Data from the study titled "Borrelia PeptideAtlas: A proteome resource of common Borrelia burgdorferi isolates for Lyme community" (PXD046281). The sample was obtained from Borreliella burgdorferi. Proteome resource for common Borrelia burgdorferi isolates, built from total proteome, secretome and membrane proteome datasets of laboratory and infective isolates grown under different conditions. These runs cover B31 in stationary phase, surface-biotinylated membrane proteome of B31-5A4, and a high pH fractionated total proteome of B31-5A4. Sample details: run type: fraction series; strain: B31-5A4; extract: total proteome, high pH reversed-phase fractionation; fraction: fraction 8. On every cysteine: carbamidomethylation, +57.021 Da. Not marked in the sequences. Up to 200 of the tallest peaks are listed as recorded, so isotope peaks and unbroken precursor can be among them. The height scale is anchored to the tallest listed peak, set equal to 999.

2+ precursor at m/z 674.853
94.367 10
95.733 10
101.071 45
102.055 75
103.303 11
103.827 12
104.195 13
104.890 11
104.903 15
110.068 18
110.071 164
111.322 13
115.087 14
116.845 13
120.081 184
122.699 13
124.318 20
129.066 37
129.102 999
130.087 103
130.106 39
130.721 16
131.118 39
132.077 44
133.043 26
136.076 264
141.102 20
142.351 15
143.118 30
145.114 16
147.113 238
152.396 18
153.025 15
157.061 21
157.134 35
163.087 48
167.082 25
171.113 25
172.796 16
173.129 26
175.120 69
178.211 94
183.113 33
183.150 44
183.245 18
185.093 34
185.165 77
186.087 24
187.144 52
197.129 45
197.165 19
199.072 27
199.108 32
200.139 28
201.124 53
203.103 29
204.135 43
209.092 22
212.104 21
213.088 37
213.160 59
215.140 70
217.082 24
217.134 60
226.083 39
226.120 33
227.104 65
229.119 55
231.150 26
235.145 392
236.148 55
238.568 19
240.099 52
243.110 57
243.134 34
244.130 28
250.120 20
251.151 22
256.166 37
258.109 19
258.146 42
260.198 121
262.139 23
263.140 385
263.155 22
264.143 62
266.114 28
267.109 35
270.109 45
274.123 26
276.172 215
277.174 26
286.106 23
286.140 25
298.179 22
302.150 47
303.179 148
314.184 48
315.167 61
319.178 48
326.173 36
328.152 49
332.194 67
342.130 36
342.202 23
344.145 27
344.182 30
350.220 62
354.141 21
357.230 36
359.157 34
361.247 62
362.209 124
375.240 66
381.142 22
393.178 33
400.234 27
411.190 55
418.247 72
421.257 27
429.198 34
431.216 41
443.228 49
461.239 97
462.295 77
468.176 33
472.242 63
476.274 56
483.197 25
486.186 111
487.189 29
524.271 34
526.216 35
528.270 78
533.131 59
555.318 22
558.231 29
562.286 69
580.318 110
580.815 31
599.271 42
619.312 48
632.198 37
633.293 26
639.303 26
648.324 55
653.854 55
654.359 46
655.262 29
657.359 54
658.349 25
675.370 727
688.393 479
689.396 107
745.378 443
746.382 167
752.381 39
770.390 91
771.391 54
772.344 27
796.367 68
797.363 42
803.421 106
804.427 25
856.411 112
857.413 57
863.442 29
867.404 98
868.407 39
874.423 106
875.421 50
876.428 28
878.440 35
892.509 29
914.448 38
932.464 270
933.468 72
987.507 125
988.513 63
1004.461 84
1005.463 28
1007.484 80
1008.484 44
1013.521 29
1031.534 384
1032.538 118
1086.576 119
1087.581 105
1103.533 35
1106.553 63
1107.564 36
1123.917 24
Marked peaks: 102.055 immonium E, 120.081 immonium F, 129.102 y1-H2O, 130.087 y1-NH3, 130.106 y1-H2O 13C, 147.113 y1, 260.198 y2, 328.152 int(PET), 342.130 int(EDP), 344.145 int(VED), 361.247 y3, 429.198 int(PETT), 462.295 y4, 472.242 int(KVED), 580.318 y10²⁺, 580.815 y10²⁺ 13C, 688.393 y6, 689.396 y6 13C, 803.421 y7, 804.427 y7 13C, 914.448 y8-H2O, 932.464 y8, 933.468 y8 13C, 1013.521 y9-H2O, 1031.534 y9, 1032.538 y9 13C
Best match: [+42.0106]-FKVEDPETTIK
ID confidence: 0.99
Modifications: acetylation on the N-terminus
Molecular formula: C61H97N13O21
Calculated monoisotopic mass: 1347.6922 Da
Bonds covered: 9 of 10
Observed mass: 1347.691 Da